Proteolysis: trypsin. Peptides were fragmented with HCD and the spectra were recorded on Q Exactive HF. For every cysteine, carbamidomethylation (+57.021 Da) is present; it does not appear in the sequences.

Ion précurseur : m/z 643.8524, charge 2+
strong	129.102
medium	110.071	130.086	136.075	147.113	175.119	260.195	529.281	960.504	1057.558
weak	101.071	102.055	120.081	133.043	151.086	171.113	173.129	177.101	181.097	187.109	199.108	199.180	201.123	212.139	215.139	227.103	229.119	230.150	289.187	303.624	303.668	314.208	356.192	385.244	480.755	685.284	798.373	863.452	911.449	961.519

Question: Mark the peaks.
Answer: y1-H2O = 129.102; y1 = 147.113; y9 = 1057.558; y8 = 960.504; y1-NH3 = 130.086; y9++ = 529.281; y2 = 260.195; y7 = 863.452; int. PPTMEE = 685.284; b2 = 230.150; b2-H2O = 212.139; imm(E) = 102.055; y8++ = 480.755

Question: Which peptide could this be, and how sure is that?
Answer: KTPPTMEEILK, probability 0.99

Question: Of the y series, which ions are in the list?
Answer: y1, y2, y7, y8 and y9.

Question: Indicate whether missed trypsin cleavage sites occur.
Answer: Yes, 1; the enzyme did not cut after K1.